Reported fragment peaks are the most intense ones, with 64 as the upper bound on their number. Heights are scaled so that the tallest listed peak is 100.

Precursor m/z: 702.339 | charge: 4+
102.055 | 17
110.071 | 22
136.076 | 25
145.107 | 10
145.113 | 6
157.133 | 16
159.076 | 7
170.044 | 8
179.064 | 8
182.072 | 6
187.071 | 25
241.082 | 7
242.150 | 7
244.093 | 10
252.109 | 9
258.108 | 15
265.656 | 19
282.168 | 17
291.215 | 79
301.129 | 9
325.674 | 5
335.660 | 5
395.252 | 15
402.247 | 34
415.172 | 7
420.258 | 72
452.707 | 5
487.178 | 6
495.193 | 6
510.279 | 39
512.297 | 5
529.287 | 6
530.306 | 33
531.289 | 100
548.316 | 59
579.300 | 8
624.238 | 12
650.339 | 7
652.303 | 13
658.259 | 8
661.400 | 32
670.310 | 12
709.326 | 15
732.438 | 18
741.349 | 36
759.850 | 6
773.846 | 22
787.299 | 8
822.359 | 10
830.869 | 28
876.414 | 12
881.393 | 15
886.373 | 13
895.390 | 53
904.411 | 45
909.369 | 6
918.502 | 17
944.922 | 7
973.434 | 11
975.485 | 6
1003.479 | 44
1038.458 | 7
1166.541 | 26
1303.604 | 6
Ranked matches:
#1 (itraq4)-HIDC(cam)AYVYHNENEVGEAIQEK(itraq4), probability 99%
Calculated monoisotopic mass: 2805.3272 Da; Intensity explained: 86%; Protein: Aldo-keto reductase family 1 member B7 (Akr1b7, P21300); Location: 42-62; Species: Mus musculus; Observed mass: 2805.327 Da
What each peak is:
- immonium E, 102.055
- immonium H, 110.071
- immonium Y, 136.076
- GE-28 internal, 159.076
- GE internal, 187.071
- IQ internal, 242.150
- NE internal, 244.093
- HN internal, 252.109
- QE internal, 258.108
- y3-18^2+, 265.656
- b1, 282.168
- y1, 291.215
- YH internal, 301.129
- b4^2+, 335.660
- b2, 395.252
- y2-18, 402.247
- YHN internal, 415.172
- y2, 420.258
- b6^2+, 452.707
- NENE internal, 487.178
- HNEN internal, 495.193
- b3, 510.279
- y3-18, 530.306
- y3-17, 531.289
- y3, 548.316
- b9^2+, 652.303
- y4, 661.400
- b4, 670.310
- b10^2+, 709.326
- y5, 732.438
- b5, 741.349
- b11^2+, 773.846
- b12-17^2+, 822.359
- b12^2+, 830.869
- a6, 876.414
- b13^2+, 895.390
- b6, 904.411
- y7, 918.502
- b14^2+, 944.922
- b15^2+, 973.434
- a7, 975.485
- b7, 1003.479
- b8, 1166.541
- b9, 1303.604

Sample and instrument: Sample origin: Mus musculus. Recorded for this sample: material: sperm; itraq mix: Cmtm4 knockout and wild type. Proteins were cut into peptides with trypsin. Instrument: Q Exactive.